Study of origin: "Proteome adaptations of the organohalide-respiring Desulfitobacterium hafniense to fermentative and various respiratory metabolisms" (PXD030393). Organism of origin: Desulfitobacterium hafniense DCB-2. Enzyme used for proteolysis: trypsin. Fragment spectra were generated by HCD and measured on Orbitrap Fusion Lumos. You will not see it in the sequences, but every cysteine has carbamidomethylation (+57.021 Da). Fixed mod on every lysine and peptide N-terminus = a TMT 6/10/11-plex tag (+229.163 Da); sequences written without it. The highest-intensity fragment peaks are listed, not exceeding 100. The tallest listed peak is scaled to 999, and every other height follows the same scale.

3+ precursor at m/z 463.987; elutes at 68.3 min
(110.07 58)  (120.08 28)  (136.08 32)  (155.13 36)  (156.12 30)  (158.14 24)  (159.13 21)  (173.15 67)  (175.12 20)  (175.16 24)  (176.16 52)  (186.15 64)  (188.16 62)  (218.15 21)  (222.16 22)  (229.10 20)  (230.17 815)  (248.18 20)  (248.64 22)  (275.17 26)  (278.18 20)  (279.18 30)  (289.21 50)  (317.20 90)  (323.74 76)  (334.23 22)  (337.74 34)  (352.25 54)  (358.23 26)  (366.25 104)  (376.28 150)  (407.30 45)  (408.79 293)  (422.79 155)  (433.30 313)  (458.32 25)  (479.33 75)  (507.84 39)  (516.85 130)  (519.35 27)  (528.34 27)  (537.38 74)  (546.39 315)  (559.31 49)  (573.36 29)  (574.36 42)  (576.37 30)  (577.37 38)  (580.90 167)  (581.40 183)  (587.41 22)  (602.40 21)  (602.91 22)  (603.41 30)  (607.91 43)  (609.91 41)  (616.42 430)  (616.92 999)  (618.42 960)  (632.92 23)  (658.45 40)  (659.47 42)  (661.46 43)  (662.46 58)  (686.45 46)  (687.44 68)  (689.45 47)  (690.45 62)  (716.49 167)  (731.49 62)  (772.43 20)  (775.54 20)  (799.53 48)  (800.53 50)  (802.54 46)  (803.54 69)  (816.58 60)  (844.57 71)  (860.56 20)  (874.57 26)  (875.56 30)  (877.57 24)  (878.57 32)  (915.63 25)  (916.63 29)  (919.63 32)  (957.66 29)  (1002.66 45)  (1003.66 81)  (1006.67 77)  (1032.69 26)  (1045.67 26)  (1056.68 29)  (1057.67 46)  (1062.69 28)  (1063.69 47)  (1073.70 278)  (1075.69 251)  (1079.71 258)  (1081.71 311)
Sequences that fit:
- SKGILGK	99%
Modifications: only the fixed ones; Chemical formula: C55[13C]12H119N12[15N]3O15; Calculated mass: 1388.9324 Da; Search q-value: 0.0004; Source protein: Large ribosomal subunit protein uL3 (rplC, Q250N2); Protein positions: 5-11; Taxon: Desulfitobacterium hafniense; Measured neutral mass: 1388.939 Da; Residues the ladder does not order: none
Peak annotations:
| m/z | ion |
|---|---|
| 376.28 | y1 |
| 433.30 | y2 |
| 546.39 | y3 |
| 659.47 | y4 |
| 716.49 | y5 |
| 537.38 | y6²⁺ |
| 317.20 | b1 |
| 337.74 | b2²⁺ |
| 731.49 | b3 |
| 366.25 | b3²⁺ |
| 844.57 | b4 |
| 422.79 | b4²⁺ |
| 957.66 | b5 |
| 479.33 | b5²⁺ |
| 507.84 | b6²⁺ |
| 289.21 | a1 |
| 816.58 | a4 |
| 230.17 | cleaved tag |